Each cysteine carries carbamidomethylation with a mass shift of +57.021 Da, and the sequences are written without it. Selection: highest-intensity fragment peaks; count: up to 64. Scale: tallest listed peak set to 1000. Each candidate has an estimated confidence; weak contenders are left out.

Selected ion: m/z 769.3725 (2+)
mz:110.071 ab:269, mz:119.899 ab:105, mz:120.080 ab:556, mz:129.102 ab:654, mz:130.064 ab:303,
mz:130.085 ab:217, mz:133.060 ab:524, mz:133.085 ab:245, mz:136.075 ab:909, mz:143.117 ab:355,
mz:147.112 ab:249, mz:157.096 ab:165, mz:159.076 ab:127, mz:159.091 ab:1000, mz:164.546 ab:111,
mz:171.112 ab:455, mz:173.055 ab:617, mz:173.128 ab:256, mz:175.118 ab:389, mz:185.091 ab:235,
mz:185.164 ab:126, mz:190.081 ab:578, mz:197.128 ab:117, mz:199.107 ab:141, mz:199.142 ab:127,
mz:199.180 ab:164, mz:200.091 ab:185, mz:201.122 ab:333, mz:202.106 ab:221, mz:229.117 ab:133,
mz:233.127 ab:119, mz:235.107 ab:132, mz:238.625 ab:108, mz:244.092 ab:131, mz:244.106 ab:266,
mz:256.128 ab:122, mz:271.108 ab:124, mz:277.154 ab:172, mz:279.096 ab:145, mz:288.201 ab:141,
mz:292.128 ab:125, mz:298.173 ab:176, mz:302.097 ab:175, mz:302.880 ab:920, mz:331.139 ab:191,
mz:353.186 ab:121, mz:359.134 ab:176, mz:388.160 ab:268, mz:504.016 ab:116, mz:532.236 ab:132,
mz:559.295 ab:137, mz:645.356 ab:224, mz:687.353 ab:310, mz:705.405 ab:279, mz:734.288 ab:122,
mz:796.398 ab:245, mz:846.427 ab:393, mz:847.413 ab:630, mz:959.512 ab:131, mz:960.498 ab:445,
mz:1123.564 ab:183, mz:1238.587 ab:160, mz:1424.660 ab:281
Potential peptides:
  IGEDYISDLDQ[Deamidated]LR - 95%
PTMs: deamidation on Q11 | Elemental formula: C66H104N16O26 | Precursor mass error: -0.2 ppm | Matched intensity: 25% | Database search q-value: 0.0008 | Protein match: Glycogen phosphorylase, muscle form (Pygm, Q9WUB3) | Residues: 508-520
Labelled peaks: [(175.118, "y1"), (288.201, "y2"), (645.356, "y5"), (847.413, "y7"), (960.498, "y8"), (1123.564, "y9"), (1238.587, "y10"), (1424.660, "y12"), (171.112, "b2"), (143.117, "a2"), (302.097, "int GED"), (136.075, "immonium Y")]

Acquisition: The sample was sourced from Mus musculus. Sample details: genotype: wild type; treatment: anti-DBT antibody pull-down. The protease here was trypsin. Instrument: Q Exactive; fragmentation: HCD.